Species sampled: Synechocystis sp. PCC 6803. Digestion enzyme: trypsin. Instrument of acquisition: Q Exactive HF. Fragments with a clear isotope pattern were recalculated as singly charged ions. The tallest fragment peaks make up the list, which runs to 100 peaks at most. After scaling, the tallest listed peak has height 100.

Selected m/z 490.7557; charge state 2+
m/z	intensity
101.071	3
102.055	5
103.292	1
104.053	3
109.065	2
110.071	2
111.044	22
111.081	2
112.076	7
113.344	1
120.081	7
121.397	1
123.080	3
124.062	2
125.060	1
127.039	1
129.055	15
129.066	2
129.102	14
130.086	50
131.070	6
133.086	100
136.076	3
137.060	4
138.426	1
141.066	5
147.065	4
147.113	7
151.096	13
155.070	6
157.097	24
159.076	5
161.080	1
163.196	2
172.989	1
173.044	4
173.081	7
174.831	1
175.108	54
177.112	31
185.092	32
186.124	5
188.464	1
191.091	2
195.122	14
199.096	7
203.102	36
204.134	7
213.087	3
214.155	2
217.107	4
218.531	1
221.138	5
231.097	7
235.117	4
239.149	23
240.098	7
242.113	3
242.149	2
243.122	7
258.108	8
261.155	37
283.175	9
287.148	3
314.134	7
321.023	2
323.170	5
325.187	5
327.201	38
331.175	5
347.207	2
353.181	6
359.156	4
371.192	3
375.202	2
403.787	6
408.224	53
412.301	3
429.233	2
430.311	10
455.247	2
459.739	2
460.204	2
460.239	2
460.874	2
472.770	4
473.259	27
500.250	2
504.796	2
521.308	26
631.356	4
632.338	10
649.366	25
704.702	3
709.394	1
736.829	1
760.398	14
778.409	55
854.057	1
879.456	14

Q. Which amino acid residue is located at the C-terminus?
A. Lysine, symbol K.

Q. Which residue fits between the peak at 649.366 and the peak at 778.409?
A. The difference is 129.043, which corresponds to glutamate (E), residue mass 129.043.

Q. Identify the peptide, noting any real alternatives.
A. TTEQIFGGK [0.99]

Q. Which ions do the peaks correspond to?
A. 101.071 Q immonium; 102.055 E immonium; 120.081 F immonium; 129.102 y1-H2O; 130.086 y1-NH3; 147.113 y1; 175.108 a2; 185.092 b2-H2O; 186.124 y2-H2O; 203.102 b2; 204.134 y2; 213.087 internal-TE-H2O; 214.155 internal-QI-CO; 231.097 internal-TE; 240.098 internal-EQ-H2O; 242.149 internal-QI; 258.108 internal-EQ; 261.155 y3; 314.134 b3-H2O; 325.187 y6^2+; 353.181 internal-EQI-H2O; 359.156 internal-TEQ; 371.192 internal-EQI; 375.202 internal-IFGG; 408.224 y4; 460.204 b4; 521.308 y5; 632.338 y6-NH3; 649.366 y6; 760.398 y7-H2O; 778.409 y7; 879.456 y8

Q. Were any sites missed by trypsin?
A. Zero missed sites.

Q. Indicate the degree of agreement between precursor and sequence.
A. The calculated m/z is 490.7560, so the error is -0.6 ppm.

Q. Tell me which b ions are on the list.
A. b2 and b4.

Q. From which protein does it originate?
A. Peroxiredoxin sll1621 (sll1621, P73728), residues 32 to 40.